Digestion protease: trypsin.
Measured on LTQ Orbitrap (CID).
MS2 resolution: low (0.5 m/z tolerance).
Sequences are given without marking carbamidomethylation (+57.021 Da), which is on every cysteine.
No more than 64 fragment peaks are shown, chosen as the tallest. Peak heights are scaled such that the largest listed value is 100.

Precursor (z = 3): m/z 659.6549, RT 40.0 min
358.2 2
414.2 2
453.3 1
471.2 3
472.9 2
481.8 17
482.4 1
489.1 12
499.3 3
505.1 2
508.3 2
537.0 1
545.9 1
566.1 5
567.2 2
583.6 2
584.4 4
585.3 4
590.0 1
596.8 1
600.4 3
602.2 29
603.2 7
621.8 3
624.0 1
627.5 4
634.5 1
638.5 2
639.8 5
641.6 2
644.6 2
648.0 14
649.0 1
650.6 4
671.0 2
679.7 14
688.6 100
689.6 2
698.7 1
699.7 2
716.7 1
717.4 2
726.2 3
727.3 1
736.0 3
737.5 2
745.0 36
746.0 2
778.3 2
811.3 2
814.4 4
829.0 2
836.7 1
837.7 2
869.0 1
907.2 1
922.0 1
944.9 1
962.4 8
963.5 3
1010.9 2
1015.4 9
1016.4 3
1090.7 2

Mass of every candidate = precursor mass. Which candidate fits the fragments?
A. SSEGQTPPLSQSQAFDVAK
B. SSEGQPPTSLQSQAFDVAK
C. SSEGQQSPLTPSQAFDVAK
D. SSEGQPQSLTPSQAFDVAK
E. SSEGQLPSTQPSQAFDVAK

Option E, SSEGQLPSTQPSQAFDVAK.

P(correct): 0.99
Assigned peaks: y4-H2O at 414.2; b5-H2O at 471.2; y9 2+ at 481.8; b5 at 489.1; b12 2+ at 600.4; b6 at 602.2; b6 isotope at 603.2; y12 2+ at 639.8; y13-H2O 2+ or y13-NH3 2+ at 679.7; y13 2+ at 688.6; y14 2+ at 745.0; y7 at 778.3; y9 at 962.4; y9 isotope at 963.5; b10 at 1015.4; b10 isotope at 1016.4